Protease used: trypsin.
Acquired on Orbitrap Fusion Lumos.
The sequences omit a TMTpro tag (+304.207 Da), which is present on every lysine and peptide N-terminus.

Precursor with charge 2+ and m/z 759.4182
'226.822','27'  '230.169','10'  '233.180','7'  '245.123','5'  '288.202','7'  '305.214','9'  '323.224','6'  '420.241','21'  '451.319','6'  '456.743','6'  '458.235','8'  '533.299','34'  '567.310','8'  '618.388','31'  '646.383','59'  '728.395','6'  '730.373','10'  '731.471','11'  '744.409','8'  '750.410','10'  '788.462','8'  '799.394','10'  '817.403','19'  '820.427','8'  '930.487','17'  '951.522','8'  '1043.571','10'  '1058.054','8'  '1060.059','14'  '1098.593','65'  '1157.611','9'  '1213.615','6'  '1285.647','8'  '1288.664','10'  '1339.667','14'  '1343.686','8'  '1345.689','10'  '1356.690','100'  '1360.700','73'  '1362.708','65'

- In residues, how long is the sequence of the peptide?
  Residue count: 10.

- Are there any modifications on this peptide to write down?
  No reportable modification.

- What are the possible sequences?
  * DFYSLLNVSR (prob. 99%)

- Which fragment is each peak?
  y2-NH3 (245.12) | cleaved tag (305.21) | b1 (420.24) | y4-NH3 (458.24) | b2 (567.31) | b3 (730.37) | prec-H2O^2 (750.41) | y7 (788.46) | b4-H2O (799.39) | b4 (817.40) | b5 (930.49) | y8 (951.52) | b6 (1043.57) | y9 (1098.59) | b7 (1157.61)

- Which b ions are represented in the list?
  b1, b2, b3, b4, b5, b6 and b7.

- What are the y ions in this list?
  y7, y8 and y9.

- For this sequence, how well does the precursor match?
  Error +0.5 ppm vs. calculated m/z 759.4178.

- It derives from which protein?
  Chaperone protein DnaJ (dnaJ, Q6MGQ2), residues 5 to 14.